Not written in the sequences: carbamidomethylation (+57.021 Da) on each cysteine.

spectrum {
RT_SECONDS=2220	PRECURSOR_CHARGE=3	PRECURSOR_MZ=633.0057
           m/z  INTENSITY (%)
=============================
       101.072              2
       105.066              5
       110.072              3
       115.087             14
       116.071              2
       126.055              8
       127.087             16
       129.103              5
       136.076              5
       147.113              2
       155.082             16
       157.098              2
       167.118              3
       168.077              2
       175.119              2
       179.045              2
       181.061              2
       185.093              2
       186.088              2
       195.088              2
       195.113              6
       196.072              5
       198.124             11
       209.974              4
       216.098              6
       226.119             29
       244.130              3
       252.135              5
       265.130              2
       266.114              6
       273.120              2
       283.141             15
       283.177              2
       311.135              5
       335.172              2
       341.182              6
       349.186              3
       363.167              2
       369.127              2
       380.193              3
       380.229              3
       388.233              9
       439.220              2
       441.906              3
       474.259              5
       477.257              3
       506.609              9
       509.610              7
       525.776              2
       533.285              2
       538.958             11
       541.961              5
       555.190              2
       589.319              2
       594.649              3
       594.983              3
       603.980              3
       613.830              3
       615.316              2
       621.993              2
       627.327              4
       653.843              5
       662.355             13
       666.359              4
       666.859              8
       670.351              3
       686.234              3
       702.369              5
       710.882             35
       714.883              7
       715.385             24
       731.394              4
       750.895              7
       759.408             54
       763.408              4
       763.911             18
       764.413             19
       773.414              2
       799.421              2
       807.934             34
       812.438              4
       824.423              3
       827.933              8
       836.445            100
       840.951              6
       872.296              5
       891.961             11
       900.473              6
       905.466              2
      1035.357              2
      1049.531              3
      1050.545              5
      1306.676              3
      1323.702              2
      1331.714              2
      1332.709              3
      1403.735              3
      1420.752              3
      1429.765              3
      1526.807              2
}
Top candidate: PQGPPPPPQGGRPHRPPQ (confident, 99%)
PTMs: none
Elemental formula: C84H129N29O22
Calculated monoisotopic mass: 1895.9867 Da
Organism: Homo sapiens
Order not fixed by the main ion series: P8-R12, P13-R15, P17-Q18
Assigned peaks:
| m/z | ion |
|---|---|
| 244.130 | y2+ |
| 341.182 | y3+ |
| 731.394 | y6+ |
| 613.830 | y11++ |
| 1323.702 | y12+ |
| 662.355 | y12++ |
| 1420.752 | y13+ |
| 710.882 | y13++ |
| 759.408 | y14++ |
| 807.934 | y15++ |
| 538.958 | y15+++ |
| 836.445 | y16++ |
| 900.473 | y17++ |
| 226.119 | b2+ |
| 283.141 | b3+ |
| 380.193 | b4+ |
| 1306.676 | y12-NH3+ |
| 653.843 | y12-NH3++ |
| 1403.735 | y13-NH3+ |
| 702.369 | y13-NH3++ |
| 750.895 | y14-NH3++ |
| 799.421 | y15-NH3++ |
| 827.933 | y16-NH3++ |
| 891.961 | y17-NH3++ |
| 265.130 | b3-H2O+ |
| 266.114 | b3-NH3+ |
| 363.167 | b4-NH3+ |
| 198.124 | a2+ |
| 627.327 | parent-NH3+++ |
| 127.087 | int GP-CO |
| 155.082 | int GP |
| 167.118 | int PP-CO |
| 186.088 | int QG |
| 195.113 | int PP |
| 252.135 | int GPP |
| 349.186 | int GPPP |
| 101.072 | imm(Q) |
| 110.072 | imm(H) |

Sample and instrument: organism=Homo sapiens. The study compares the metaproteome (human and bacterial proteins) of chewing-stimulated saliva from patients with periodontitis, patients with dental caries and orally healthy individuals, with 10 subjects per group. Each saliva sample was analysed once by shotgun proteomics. Recorded for this sample: material: stimulated saliva; extract: LysC and trypsin digest; method: nano-LC C18 reversed phase, Q Exactive HF, top12 DDA HCD. Fragmentation = HCD.